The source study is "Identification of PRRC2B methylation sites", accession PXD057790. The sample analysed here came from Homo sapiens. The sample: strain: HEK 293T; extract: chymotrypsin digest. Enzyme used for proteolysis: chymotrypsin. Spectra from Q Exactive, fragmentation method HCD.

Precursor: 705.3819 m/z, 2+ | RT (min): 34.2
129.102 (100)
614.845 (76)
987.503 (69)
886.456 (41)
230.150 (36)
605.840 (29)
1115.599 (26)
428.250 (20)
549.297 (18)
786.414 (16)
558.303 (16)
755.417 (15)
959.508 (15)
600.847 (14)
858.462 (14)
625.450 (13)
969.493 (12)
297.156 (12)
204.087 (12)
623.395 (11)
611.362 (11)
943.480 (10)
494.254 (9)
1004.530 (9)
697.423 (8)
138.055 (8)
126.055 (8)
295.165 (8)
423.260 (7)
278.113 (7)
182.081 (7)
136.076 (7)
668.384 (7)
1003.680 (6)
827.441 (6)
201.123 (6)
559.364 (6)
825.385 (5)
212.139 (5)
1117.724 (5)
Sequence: LRGGAGVGSMTKIY
Posterior probability: 99%
Mods: none | Elemental formula: C61H104N18O18S | Monoisotopic mass: 1408.7497 Da | Bond coverage: 7 of 13 | Protein's organism: Homo sapiens
Annotated peaks:
129.102 (100) [unassigned]
614.845 (76) [b13++]
987.503 (69) [b11+]
886.456 (41) [b10+]
230.150 (36) [int TK]
605.840 (29) [b13-H2O++]
1115.599 (26) [b12+]
428.250 (20) [unassigned]
549.297 (18) [b12-H2O++]
786.414 (16) [unassigned]
558.303 (16) [b12++]
755.417 (15) [b9+]
959.508 (15) [a11+]
600.847 (14) [unassigned]
858.462 (14) [a10+]
625.450 (13) [unassigned]
969.493 (12) [b11-H2O+]
297.156 (12) [unassigned]
204.087 (12) [unassigned]
623.395 (11) [unassigned]
611.362 (11) [b7+]
943.480 (10) [unassigned]
494.254 (9) [b11++]
1004.530 (9) [unassigned]
697.423 (8) [unassigned]
138.055 (8) [unassigned]
126.055 (8) [unassigned]
295.165 (8) [y2+]
423.260 (7) [y3+]
278.113 (7) [unassigned]
182.081 (7) [y1+]
136.076 (7) [imm. Y]
668.384 (7) [b8+]
1003.680 (6) [unassigned]
827.441 (6) [unassigned]
201.123 (6) [unassigned]
559.364 (6) [unassigned]
825.385 (5) [unassigned]
212.139 (5) [int TK-H2O]
1117.724 (5) [unassigned]
Further peaks fit a co-eluting peptide: KRLKVPPAINQF, 2+, precursor 705.93. Ions: b5+ 625.450, y7+ 786.414, b9+ 1003.680, b10+ 1117.724